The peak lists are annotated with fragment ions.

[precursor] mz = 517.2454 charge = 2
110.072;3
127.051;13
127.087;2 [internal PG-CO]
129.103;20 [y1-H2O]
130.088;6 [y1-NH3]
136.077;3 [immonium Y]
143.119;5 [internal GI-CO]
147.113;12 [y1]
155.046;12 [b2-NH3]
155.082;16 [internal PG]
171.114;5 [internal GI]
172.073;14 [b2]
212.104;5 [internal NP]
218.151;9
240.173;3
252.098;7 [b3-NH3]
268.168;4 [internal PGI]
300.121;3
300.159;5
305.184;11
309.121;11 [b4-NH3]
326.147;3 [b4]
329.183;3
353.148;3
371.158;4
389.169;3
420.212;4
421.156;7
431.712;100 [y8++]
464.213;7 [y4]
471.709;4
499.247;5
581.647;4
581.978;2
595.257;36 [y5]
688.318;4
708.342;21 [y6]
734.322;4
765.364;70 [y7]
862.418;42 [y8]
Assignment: GNPGIMD[Dehydrated]GYK
Posterior probability: 85%
Next best: something else (15%)
Mods: dehydration on D7; Formula: C45H68N12O14S; Monoisotopic mass: 1032.4699 Da; Share of listed intensity explained: 81%; Bond coverage: 6 of 9; Protein: Carboxymuconolactone decarboxylase family protein (C3Y92_16975, A0A4P6HQ56); Position in protein: 22-31; Measured neutral mass: 1032.476 Da

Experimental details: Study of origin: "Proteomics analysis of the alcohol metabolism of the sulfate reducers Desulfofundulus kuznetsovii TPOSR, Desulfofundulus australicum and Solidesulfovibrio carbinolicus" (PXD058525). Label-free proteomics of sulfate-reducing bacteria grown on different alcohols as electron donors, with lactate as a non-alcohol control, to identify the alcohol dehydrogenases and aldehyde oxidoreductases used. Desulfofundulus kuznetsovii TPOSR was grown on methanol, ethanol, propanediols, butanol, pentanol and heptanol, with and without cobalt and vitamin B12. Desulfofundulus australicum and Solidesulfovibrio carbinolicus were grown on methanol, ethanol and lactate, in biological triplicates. The peptides result from digestion with trypsin. Note that the data were acquired on Orbitrap Exploris 480 with HCD fragmentation.